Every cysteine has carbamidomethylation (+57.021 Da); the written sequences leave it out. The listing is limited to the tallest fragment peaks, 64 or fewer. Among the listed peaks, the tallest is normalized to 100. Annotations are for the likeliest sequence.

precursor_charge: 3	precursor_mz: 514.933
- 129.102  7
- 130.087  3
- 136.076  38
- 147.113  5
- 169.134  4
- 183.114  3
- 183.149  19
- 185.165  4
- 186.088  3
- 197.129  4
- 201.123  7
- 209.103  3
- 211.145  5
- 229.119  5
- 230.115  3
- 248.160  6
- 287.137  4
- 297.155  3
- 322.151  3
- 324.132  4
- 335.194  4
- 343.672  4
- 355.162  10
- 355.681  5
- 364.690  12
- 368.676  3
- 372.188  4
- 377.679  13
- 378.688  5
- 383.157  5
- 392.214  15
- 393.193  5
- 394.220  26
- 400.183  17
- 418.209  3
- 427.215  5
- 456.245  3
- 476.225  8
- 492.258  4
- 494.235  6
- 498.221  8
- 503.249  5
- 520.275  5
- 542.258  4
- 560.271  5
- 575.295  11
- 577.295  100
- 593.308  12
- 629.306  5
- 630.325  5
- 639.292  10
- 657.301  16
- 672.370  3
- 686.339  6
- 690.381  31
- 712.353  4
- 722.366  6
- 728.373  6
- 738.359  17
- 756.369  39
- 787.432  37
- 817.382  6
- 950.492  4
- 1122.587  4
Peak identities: 147.113 = y_1 | 248.160 = y_2 | 335.194 = y_3 | 392.214 = y_4 | 520.275 = y_5 | 577.295 = y_6 | 690.381 = y_7 | 787.432 = y_8 | 394.220 = y_8^2+ | 950.492 = y_9 | 1122.587 = y_11 | 630.325 = y_12^2+ | 722.366 = y_14^2+ | 197.129 = b_2 | 492.258 = b_5 | 593.308 = b_6 | 297.155 = b_6^2+ | 756.369 = b_7 | 378.688 = b_7^2+ | 427.215 = b_8^2+ | 129.102 = y_1-18 | 130.087 = y_1-17 | 503.249 = y_5-17 | 560.271 = y_6-17 | 672.370 = y_7-18 | 575.295 = b_6-18 | 738.359 = b_7-18 | 418.209 = b_8-18^2+ | 169.134 = a_2 | 728.373 = a_7 | 183.149 = int. PI-28 | 186.088 = int. GQ | 209.103 = int. HA | 211.145 = int. PI | 322.151 = int. PSH | 494.235 = int. PSHAT | 657.301 = int. PSHATY | 136.076 = imm(Y)
Proposed sequence: VPSHATYPIGQGSTK [very strong]
Modified residues: none; Bonds covered: 14 of 14; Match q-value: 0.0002; Protein: Endo-chitosanase C (csnC, Q2U5P1); Location: 63-77

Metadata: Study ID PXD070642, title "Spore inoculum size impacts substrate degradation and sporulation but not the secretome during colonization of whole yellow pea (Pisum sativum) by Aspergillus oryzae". Species listed for the study: Lathyrus oleraceus and Aspergillus oryzae RIB40. The sample: material: aqueous extract of colonized pea; time: 7 days; medium: whole yellow pea (solid-state fermentation). Proteins were cut into peptides with trypsin. The peptides were measured on Orbitrap Exploris 480.